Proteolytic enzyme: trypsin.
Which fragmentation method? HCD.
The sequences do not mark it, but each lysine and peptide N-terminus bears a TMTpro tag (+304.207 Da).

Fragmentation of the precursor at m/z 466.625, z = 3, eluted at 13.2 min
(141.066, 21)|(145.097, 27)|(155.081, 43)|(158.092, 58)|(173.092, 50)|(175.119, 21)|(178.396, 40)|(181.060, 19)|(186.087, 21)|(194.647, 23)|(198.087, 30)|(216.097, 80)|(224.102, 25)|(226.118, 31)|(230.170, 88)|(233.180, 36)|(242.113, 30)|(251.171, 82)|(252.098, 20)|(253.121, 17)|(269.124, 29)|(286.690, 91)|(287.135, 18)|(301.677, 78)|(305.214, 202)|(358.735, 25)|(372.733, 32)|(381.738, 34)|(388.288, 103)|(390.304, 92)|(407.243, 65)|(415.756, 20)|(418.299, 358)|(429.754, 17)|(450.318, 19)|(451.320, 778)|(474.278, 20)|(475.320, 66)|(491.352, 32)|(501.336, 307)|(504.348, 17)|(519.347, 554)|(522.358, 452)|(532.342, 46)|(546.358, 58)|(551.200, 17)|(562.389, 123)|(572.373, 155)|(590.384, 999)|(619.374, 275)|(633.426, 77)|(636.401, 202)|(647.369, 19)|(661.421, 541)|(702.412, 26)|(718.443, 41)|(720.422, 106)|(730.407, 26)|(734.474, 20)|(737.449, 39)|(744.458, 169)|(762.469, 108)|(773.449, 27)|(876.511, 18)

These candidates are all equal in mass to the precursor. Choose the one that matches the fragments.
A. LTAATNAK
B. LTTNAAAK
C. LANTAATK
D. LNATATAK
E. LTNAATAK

Pick A, LTAATNAK. Matched b and y ions per candidate: 10 for A, 5 for B, 2 for C, 5 for D and 5 for E.

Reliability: 0.99
Fragment matches:
ion	m/z
int TA-CO	145.097
int TA-H2O	155.081
int NA-CO	158.092
int TA	173.092
int NA	186.087
int TN-H2O	198.087
int TN	216.097
int ATN-H2O	269.124
int ATN	287.135
intact tag	305.214
a1	390.304
b1	418.299
y1	451.320
a2	491.352
b2-H2O	501.336
y2-H2O	504.348
b2	519.347
y2	522.358
a3	562.389
b3-H2O	572.373
b3	590.384
y3-NH3	619.374
a4	633.426
y3	636.401
b4	661.421
y4-NH3	720.422
a5	734.474
y4	737.449
b5-H2O	744.458
b5	762.469
b6	876.511